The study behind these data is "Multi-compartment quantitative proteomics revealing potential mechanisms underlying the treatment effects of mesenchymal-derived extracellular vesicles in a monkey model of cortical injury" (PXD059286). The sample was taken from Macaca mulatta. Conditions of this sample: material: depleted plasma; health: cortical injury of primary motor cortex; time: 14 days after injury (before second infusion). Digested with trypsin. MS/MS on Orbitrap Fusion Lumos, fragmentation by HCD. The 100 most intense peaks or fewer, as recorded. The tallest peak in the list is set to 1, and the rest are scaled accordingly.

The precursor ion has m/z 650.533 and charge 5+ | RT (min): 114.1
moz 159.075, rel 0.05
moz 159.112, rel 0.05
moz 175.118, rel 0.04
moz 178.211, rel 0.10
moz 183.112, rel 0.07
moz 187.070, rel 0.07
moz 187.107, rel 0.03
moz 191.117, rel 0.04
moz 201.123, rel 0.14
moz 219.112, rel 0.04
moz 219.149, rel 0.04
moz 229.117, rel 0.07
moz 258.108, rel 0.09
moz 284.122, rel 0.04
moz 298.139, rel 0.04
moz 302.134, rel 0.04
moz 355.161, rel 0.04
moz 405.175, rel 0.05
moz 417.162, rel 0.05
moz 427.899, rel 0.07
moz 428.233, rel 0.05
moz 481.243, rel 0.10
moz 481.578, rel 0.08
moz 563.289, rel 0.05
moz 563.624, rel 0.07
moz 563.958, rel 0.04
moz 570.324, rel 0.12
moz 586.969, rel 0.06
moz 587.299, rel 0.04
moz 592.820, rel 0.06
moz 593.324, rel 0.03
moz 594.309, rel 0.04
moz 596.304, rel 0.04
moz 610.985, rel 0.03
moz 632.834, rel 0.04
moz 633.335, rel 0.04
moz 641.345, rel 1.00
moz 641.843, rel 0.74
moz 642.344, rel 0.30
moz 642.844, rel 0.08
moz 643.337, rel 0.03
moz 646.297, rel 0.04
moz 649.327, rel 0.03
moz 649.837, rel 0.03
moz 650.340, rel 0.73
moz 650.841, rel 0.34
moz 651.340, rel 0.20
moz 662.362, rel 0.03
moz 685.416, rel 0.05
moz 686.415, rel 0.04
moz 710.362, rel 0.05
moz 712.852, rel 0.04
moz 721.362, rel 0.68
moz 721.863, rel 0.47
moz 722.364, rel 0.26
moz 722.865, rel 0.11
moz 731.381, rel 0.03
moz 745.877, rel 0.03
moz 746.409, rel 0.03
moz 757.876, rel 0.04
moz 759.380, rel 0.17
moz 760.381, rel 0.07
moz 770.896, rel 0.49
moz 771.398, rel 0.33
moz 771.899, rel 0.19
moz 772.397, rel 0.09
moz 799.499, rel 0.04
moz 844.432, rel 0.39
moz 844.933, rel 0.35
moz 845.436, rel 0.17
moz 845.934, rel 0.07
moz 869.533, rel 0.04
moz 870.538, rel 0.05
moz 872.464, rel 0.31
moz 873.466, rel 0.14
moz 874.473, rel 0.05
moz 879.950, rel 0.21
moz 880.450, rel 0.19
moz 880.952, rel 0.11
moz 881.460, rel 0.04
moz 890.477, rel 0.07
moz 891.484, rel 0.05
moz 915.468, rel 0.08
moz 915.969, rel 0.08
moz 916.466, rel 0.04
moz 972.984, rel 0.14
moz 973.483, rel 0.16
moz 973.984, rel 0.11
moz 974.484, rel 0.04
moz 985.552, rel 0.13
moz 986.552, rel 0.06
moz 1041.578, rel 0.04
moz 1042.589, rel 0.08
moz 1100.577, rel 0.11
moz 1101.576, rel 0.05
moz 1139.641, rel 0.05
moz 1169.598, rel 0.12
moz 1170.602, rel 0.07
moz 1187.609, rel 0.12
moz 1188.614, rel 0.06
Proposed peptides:
1. EVGSPHGIILDSVDAAFVC(cam)PGSSRLHIMAGR: 0.99
Modifications: carbamidomethylation on C19
Formula: C140H226N42O43S2
Monoisotopic mass: 3247.6230 Da
Matched intensity: 80%
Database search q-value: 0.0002
Measured neutral mass: 3247.629 Da
Annotation: 175.118 [y1]; 592.820 [y11 2+]; 641.345 [y12 2+]; 427.899 [y12 3+]; 721.362 [y13 2+]; 481.243 [y13 3+]; 770.896 [y14 2+]; 844.432 [y15 2+]; 563.289 [y15 3+]; 879.950 [y16 2+]; 586.969 [y16 3+]; 915.468 [y17 2+]; 972.984 [y18 2+]; 229.117 [b2]; 890.477 [b9]; 710.362 [b14 2+]; 745.877 [b15 2+]; 632.834 [y12-NH3 2+]; 712.852 [y13-NH3 2+]; 355.161 [b4-H2O]; 646.297 [b7-H2O]; 759.380 [b8-H2O]; 872.464 [b9-H2O]; 985.552 [b10-H2O]; 1100.577 [b11-H2O]; 1187.609 [b12-H2O]; 594.309 [b12-H2O 2+]; 201.123 [a2]; 159.075 [int. DA-CO]; 159.112 [int. SV-CO]; 187.070 [int. DA]; 187.107 [int. SV]; 191.117 [int. AF-CO]; 219.112 [int. AF]; 258.108 [int. DAA]; 284.122 [int. DSV-H2O]; 302.134 [int. DSV]; 405.175 [int. DAAF]; 417.162 [int. DSVD]; 428.233 [y12 3+ isotope]; 481.578 [y13 3+ isotope]; 563.624 [y15 3+ isotope]; 563.958 [y15 3+ 2nd isotope]; 587.299 [y16 3+ isotope]; 593.324 [y11 2+ isotope]; 633.335 [y12-NH3 2+ isotope]; 641.843 [y12 2+ isotope]; 642.344 [y12 2+ 2nd isotope]; 642.844 [y12 2+ 3rd isotope]; 721.863 [y13 2+ isotope]; 722.364 [y13 2+ 2nd isotope]; 722.865 [y13 2+ 3rd isotope]; 760.381 [b8-H2O isotope]; 771.398 [y14 2+ isotope]; 771.899 [y14 2+ 2nd isotope]; 772.397 [y14 2+ 3rd isotope]; 844.933 [y15 2+ isotope]; 845.436 [y15 2+ 2nd isotope]; 845.934 [y15 2+ 3rd isotope]; 873.466 [b9-H2O isotope]; 874.473 [b9-H2O 2nd isotope]; 880.450 [y16 2+ isotope]; 880.952 [y16 2+ 2nd isotope]; 881.460 [y16 2+ 3rd isotope]; 891.484 [b9 isotope]; 915.969 [y17 2+ isotope]; 916.466 [y17 2+ 2nd isotope]; 973.483 [y18 2+ isotope]; 973.984 [y18 2+ 2nd isotope]; 974.484 [y18 2+ 3rd isotope]; 986.552 [b10-H2O isotope]; 1101.576 [b11-H2O isotope]; 1188.614 [b12-H2O isotope]